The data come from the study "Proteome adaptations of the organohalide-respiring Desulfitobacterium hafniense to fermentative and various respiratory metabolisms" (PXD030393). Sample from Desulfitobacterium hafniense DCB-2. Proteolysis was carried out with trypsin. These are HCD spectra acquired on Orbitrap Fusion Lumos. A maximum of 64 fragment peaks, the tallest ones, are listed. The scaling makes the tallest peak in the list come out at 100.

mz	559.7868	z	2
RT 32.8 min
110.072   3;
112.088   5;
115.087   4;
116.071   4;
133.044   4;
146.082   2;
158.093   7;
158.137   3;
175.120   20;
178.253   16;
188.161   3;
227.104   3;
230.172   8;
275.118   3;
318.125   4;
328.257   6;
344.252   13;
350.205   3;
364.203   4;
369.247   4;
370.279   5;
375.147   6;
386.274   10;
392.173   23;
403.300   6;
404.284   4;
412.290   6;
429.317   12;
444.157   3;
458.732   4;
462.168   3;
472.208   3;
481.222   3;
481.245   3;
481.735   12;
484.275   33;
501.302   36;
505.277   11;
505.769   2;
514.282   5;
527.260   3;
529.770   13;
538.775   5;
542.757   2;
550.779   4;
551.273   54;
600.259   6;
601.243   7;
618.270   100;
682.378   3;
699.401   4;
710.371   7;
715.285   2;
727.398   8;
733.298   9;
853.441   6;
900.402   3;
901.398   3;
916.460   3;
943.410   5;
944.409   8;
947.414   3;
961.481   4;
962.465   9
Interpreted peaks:
175.120,y1 +R
392.173,y3 +GC[Carbamidomethyl]
618.270,y5 +PE
733.298,y6 +D
386.274,b1 +[TMT6plex]-R
501.302,b2 +D
727.398,b4 +PE
364.203,b4^2+
158.093,y1-17
318.125,y2-17
375.147,y3-17
600.259,y5-18
601.243,y5-17
715.285,y6-18
484.275,b2-17
710.371,b4-17
699.401,a4
550.779,parent-18^2+
551.273,parent-17^2+
227.104,internal-PE
444.157,internal-PEGC[Carbamidomethyl]
112.088,Imm-R-17
133.044,Imm-C(cam)
230.172,tag ion
Hits:
1. [TMT6plex]-RDPEGC[Carbamidomethyl]R (fairly high, 85%)
PTMs: a TMT 6/10/11-plex tag on the N-terminus and carbamidomethylation on C6
Monoisotopic mass: 1117.5501 Da
Mass error: +8.0 ppm
Matched intensity: 63%
Backbone bonds with an ion: 4 of 6
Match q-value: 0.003
Order not shown by the fragments: P3-E4, G5-C6